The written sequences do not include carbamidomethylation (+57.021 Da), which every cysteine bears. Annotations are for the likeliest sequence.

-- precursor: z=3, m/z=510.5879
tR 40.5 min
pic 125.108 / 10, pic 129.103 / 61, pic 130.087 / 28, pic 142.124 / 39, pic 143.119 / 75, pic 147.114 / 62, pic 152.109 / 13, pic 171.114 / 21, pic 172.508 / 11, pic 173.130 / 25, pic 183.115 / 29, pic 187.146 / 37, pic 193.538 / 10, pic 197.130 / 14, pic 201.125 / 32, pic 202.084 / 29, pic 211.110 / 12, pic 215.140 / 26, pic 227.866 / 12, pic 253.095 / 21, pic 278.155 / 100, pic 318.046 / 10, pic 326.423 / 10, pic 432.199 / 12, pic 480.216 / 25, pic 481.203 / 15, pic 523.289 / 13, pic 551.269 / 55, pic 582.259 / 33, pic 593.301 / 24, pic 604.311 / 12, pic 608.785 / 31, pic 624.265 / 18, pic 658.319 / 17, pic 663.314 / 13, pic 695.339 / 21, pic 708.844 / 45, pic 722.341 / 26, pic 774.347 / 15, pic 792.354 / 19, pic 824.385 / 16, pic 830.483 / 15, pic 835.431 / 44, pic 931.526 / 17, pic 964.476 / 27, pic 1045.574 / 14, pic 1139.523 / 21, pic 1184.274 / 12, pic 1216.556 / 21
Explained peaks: y1-H2O = 129.10 | y1-NH3 = 130.09 | y1 = 147.11 | int TV-CO = 173.13 | int TV-H2O = 183.12 | a2 = 187.15 | b2-H2O = 197.13 | int TV = 201.13 | b2 = 215.14 | int DH = 253.10 | y2 = 278.16 | y4 = 480.22 | y9++ = 551.27 | y5 = 593.30 | y10++ = 608.79 | y11++ = 658.32 | b6 = 695.34 | y12++ = 708.84 | y6 = 722.34 | y7 = 835.43 | y8 = 964.48 | y10 = 1216.56
Leading candidate: LTVDHELELSDMK [secure, 99%]
Mods: none; Formula: C65H108N16O24S; Matched intensity: 61%; Bond coverage: 11 of 12; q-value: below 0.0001; Neutral mass: 1528.742 Da

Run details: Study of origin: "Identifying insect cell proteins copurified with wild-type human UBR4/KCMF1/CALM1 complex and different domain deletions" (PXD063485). Sample from Trichoplusia ni. Experimental condition: strain: High Five cells; material: purified recombinant human UBR4/KCMF1/CALM1 complex with copurified insect proteins; extract: HisTrap affinity and size-exclusion purification. Peptides were generated by digestion with trypsin. These are HCD spectra acquired on Orbitrap Exploris 480.